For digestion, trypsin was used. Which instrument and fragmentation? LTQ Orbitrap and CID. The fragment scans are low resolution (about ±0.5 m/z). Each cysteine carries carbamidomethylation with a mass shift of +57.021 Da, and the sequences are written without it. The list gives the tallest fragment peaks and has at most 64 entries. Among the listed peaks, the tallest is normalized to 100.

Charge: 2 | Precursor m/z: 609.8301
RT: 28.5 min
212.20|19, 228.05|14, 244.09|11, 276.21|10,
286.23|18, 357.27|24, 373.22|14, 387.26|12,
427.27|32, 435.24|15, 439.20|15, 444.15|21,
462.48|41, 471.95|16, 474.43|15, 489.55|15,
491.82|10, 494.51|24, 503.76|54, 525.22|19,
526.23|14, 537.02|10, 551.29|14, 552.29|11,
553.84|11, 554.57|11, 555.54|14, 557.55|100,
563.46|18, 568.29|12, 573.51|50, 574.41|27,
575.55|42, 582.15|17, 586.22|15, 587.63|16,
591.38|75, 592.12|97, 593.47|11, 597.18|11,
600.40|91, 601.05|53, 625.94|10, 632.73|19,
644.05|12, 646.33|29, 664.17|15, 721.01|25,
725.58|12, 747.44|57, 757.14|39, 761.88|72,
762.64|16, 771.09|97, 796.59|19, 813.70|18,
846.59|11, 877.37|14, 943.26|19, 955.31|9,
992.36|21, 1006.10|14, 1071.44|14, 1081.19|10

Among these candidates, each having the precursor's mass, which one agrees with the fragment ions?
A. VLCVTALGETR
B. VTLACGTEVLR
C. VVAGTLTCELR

The answer is A.

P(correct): 99%
Ions assigned: precursor-H2O 2+ = 600.40; y7 = 747.44; y9 2+ = 503.76; b5 = 573.51; y5 = 575.55; y4 = 462.48; y6 = 646.33; b3 = 373.22; y3-H2O = 387.26; y8 = 846.59; y2 = 276.21